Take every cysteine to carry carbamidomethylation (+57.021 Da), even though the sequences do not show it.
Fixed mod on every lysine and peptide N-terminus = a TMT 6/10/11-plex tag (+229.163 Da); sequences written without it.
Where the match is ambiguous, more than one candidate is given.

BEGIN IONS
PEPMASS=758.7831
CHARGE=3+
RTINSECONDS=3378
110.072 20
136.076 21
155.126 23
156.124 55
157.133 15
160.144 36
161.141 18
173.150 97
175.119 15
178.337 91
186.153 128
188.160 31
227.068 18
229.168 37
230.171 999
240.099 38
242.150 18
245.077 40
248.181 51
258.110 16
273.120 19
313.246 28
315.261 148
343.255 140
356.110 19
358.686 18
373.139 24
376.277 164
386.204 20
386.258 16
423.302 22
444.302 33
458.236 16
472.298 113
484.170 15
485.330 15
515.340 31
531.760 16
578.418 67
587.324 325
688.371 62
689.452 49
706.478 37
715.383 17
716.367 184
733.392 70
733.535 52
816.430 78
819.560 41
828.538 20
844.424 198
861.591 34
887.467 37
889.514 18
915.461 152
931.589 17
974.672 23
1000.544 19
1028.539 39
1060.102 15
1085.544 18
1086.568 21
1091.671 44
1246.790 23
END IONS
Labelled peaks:
- tag ion, 230.171
- b3, 587.324
- b5, 844.424
- b4, 716.367
- y1, 376.277
- b6, 915.461
- a1, 315.261
- b1, 343.255
- b2, 472.298
- a5, 816.430
- a4, 688.371
- y2, 733.535
- b7, 1028.539
- a6, 887.467
- y3, 861.591
- a2, 444.302
- DEQ internal, 373.139
- y7, 1246.790
- y4, 974.672
- LGSQ internal, 386.204
- GSQ internal, 273.120
- ALG internal, 242.150
Best hit: IEDEQALGSQLQKK 99%
Theoretical neutral mass: 2273.3199 Da | Share of listed intensity explained: 67% | Bonds covered: 11 of 13 | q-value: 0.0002 | Taxon: Homo sapiens | Residues whose order the peaks leave open: G8-Q10

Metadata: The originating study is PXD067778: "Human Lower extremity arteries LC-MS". Derived from Homo sapiens. The study screens proteins in lower extremity arteries from patients with type 2 diabetes and from non-diabetic controls to find therapeutic targets for diabetic vascular complications. Three diabetic and three control artery samples, obtained at amputation, were labelled with a 6-plex TMT and measured together in repeated injections. Recorded for this sample: material: lower extremity artery. Digest: trypsin. The fragmentation method was HCD, and the measurements were made on TripleTOF 5600.